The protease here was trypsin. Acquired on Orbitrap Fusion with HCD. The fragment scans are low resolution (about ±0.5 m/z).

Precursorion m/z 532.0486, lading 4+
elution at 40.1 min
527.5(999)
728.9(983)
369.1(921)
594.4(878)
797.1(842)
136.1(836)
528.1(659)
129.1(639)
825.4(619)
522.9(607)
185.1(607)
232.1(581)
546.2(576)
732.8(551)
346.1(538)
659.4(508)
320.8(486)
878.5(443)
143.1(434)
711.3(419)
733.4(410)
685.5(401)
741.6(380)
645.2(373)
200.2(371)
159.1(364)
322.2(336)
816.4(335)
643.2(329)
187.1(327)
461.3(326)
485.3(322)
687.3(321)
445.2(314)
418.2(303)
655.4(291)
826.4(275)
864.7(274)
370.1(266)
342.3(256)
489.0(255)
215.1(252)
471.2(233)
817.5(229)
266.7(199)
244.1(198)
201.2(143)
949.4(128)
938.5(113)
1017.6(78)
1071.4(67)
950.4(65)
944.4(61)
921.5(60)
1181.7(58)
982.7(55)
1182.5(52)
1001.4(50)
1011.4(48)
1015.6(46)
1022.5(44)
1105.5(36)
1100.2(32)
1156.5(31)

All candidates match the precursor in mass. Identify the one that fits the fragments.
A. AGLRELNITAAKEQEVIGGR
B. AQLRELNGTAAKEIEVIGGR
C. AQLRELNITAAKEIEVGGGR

C, i.e. AQLRELNITAAKEIEVGGGR. Looking at matched b and y ions, we get 8 for A, 11 for B and 16 for C.

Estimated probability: 99%
Ion assignments:
527.5 precursor-H2O(4+)
594.4 y(12)(2+)
825.4 b(7)
232.1 y(2)
346.1 y(4)
711.3 b(6)
685.5 y(19)(3+)
816.4 y(8)
687.3 y(7)
445.2 y(5)
655.4 b(12)(2+)
826.4 b(7) iso1
215.1 y(2)-NH3
817.5 y(8) iso1
938.5 b(8) or b(18)-H2O(2+)
944.4 y(9)
921.5 b(8)-NH3
1181.7 b(11)
1015.6 y(10)
1022.5 b(9)-NH3